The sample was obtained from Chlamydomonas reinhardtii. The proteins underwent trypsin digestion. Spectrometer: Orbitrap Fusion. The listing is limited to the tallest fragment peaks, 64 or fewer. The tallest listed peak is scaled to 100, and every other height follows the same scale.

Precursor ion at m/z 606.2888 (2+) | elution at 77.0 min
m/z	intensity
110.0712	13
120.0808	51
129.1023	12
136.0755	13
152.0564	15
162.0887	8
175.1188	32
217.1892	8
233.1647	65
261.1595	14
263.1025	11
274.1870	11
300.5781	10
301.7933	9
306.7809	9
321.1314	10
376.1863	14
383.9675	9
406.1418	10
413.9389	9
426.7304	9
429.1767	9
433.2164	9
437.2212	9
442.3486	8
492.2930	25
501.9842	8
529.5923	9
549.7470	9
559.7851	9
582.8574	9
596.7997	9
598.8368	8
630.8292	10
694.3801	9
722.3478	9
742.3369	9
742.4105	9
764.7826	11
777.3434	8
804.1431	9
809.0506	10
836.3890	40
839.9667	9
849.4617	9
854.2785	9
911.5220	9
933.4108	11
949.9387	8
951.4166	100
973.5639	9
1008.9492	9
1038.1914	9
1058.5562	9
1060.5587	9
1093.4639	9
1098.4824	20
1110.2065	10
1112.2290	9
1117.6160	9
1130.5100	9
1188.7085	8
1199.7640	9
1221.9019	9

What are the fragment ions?
175.1188	y1
274.1870	y2
492.2930	y4
722.3478	y6
836.3890	y7
951.4166	y8
1098.4824	y9
549.7470	y9(2+)
261.1595	b2
376.1863	b3
933.4108	y8-18
233.1647	a2
263.1025	internal FD
120.0808	F immonium

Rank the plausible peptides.
1) LFDNDDAFVR	99%

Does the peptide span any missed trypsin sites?
No missed cleavages.

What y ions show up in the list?
y1, y2, y4, y6, y7, y8 and y9.

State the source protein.
Uncharacterized protein (CHLRE_12g544752v5, A0A2K3D721), residues 152 to 161.

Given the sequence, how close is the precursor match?
With a calculated m/z of 606.2882, the error comes to +1.0 ppm.